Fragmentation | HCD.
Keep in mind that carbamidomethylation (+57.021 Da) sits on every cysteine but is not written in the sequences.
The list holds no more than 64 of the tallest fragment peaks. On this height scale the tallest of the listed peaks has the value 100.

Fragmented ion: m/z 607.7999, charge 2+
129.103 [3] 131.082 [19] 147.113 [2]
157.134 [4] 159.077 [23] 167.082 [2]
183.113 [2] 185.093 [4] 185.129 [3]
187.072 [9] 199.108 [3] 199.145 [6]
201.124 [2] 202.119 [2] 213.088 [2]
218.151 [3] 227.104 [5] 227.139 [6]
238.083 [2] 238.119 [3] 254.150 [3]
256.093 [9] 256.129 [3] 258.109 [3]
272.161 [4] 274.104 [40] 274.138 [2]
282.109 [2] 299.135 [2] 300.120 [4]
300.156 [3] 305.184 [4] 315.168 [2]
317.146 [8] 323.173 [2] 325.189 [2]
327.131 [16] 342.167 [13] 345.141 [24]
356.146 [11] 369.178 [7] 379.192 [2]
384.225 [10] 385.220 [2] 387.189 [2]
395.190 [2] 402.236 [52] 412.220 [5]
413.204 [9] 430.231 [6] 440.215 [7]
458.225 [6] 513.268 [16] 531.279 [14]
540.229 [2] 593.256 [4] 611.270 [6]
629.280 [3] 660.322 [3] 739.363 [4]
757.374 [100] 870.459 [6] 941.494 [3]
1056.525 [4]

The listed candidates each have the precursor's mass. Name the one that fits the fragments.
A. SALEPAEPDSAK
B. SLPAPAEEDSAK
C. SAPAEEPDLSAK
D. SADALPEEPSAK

Option D. b and y ions matched: 6 for A, 4 for B, 6 for C and 15 for D.

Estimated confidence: 99%
Peaks accounted for:
  757.374 y7
  402.236 y4
  274.104 b3
  345.141 b4
  159.077 b2
  131.082 a2
  327.131 b4-18
  513.268 y5-18
  531.279 y5
  356.146 int(PEE)
  384.225 y4-18
  256.093 b3-18
  187.072 int(AD)
  317.146 a4
  440.215 b5-18
  870.459 y8
  611.270 int(PEEPSA)
  430.231 a5
  458.225 b5
  227.104 int(PE)
  185.093 int(PS)
  739.363 y7-18
  157.134 int(AL-28)
  1056.525 y10
  305.184 y3
  941.494 y9
  129.103 y1-18
  238.119 int(PSA-18)
  660.322 y6
  256.129 int(PSA)
  218.151 y2
  258.109 int(ADA)
  185.129 int(AL)
  300.156 int(DAL)
  199.108 int(PE-28)
  379.192 y7^2+
  167.082 int(PS-18)
  147.113 y1
  201.124 y2-17
  540.229 int(PEEPS)